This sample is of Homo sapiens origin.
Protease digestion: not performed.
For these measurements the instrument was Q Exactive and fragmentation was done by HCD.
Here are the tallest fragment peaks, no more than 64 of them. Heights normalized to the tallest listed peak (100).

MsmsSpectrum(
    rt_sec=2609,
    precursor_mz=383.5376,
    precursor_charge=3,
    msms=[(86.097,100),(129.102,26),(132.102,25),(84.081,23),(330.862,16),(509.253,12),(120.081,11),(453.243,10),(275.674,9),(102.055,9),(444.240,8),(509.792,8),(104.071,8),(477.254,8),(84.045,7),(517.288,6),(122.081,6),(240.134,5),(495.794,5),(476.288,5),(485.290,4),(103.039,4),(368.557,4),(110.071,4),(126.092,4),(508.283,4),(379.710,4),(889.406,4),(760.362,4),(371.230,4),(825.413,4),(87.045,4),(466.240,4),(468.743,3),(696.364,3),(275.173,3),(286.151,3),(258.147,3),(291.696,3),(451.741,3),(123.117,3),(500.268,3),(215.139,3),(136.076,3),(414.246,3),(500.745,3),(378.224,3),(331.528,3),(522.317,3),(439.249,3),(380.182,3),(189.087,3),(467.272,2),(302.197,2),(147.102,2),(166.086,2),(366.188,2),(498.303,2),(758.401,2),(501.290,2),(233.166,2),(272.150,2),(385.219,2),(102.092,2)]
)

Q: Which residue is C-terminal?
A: Leucine or isoleucine [L/I].

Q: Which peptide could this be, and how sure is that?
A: KELEVRM(+15.99)DL, 99%

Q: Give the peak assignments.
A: 84.045 imm E-H2O, 84.081 imm K-NH3, 86.097 imm L/I, 102.055 imm E, 132.102 y1, 240.134 b2-H2O, 258.147 b2, 371.230 b3, 378.224 b6++, 385.219 internal-EVR, 451.741 b7++, 498.303 internal-LEVR, 500.268 b4, 500.745 b8-NH3++, 509.253 b8++, 760.362 y6-H2O

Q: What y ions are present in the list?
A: y1.

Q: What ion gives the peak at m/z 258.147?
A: m/z 258.147 is labelled b2, which refers to the first 2 residues (KE), charge 1+.

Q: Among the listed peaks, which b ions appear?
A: b2, b3, b4, b6, b7 and b8.

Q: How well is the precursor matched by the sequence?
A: Theory gives m/z 383.5375; the error is then +0.2 ppm.